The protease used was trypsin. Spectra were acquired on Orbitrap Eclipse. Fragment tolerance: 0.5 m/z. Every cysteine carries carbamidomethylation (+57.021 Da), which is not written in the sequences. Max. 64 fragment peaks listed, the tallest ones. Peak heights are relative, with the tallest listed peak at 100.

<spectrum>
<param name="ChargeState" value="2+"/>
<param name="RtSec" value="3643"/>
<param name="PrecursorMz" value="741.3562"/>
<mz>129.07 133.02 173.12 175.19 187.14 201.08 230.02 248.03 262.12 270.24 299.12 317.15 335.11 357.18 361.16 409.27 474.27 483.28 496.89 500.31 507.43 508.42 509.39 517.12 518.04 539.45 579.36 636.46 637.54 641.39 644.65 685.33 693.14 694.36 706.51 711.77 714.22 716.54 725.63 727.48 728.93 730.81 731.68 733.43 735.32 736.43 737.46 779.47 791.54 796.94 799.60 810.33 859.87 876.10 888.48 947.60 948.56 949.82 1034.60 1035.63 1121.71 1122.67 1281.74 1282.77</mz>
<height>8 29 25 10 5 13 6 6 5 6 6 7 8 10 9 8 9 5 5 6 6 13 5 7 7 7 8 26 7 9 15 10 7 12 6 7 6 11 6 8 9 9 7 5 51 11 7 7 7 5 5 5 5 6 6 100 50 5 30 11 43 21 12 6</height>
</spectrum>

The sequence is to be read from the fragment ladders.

With m/z 741.3562 and charge 2+, the precursor has a neutral mass of 1480.698 Da.

y ladder (C-terminus first), start = water + proton (19.018):
y1 175.19: +156.17 = R
y2 262.12: +86.93 = S
y3 409.27: +147.15 = F
y4 508.42: +99.15 = V
y5 579.36: +70.94 = A
y6 636.46: +57.10 = G
y7 735.32: +98.86 = V
y9 947.60: +212.28 = a gap, perhaps D + P, or L/I + V
y10 1034.60: +87.00 = S
y11 1121.71: +87.11 = S
y12 1281.74: +160.03 = C(+57.02)
Spacing between the final y ion and MH+: 199.97 = a gap, perhaps A + E, or L/I + S, or T + V

The b series goes from the N-terminus, and its starting value is a proton (1.007):
b2 201.08: +200.07 = a gap, perhaps A + E, or L/I + S, or T + V
b3 361.16: +160.08 = C(+57.02)

Reading, N- to C-terminus: (200.07 Da)CSS(212.28 Da)VGAVFSR (unresolved stretches are given as masses).

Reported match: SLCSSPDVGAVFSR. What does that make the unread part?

200.07 Da is SL, whose residues add up to 200.116.
212.28 Da is PD, whose residues add up to 212.080.
The peptide's calculated mass is 1480.698 Da.

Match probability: 99%
Fragment matches: y1 at 175.19, y2 at 262.12, y3 at 409.27, y4 at 508.42, y5 at 579.36, y6 at 636.46, y7 at 735.32, y9 at 947.60, y9(2+) at 474.27, y10 at 1034.60, y10(2+) at 518.04, y11 at 1121.71, y12 at 1281.74, y12(2+) at 641.39, b2 at 201.08, b3 at 361.16, a2 at 173.12, a5 at 507.43, y4 iso1 at 509.39, y6 iso1 at 637.54, y7 iso1 at 736.43, y9 iso1 at 948.56, y10 iso1 at 1035.63, y11 iso1 at 1122.67, y12 iso1 at 1282.77